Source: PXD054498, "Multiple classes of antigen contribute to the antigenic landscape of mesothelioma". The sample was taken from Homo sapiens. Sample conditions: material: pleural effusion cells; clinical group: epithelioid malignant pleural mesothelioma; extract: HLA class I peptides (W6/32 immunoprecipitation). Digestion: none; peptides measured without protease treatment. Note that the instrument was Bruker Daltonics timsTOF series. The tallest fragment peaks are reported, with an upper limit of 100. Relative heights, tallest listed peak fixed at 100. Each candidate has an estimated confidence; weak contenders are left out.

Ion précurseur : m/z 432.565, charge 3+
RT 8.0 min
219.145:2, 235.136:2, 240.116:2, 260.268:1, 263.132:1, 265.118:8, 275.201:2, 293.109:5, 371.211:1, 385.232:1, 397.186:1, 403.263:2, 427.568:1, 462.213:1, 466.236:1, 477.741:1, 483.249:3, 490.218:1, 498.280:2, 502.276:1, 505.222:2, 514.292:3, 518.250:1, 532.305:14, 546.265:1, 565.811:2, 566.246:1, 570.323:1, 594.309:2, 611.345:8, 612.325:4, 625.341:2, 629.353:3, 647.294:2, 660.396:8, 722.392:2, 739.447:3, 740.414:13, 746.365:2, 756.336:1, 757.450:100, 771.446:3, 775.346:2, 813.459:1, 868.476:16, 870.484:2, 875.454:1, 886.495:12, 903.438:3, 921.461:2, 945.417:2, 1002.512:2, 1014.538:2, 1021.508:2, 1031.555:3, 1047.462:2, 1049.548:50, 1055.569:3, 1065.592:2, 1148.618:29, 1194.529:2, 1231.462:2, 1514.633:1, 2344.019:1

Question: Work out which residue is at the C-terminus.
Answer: Residue: lysine (K).

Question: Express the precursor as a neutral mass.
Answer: Using (m/z − 1.00728) × 3, the mass is 1294.673 Da.

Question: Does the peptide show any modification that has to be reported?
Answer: No modifications to list.

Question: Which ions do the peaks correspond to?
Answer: y2 (275.201), y3 (403.263), y4 (532.305), y5 (660.396), y6 (757.450), y7 (886.495), y8 (1049.548), y9 (1148.618), b8 (1021.508), y4-18 (514.292), y6-18 (739.447), y6-17 (740.414), y7-18 (868.476), y8-18 (1031.555), y9-18^2 (565.811), b6-18 (746.365), a2 (219.145), int. VY (263.132), int. YE-28 (265.118), int. YE (293.109), int. PKEQ (483.249), int. YEPK (518.250), int. PKEQK (611.345)

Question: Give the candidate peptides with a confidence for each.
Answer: FVYEPKEQKK
Reliability: confident, 99%
Alternatives: none in contention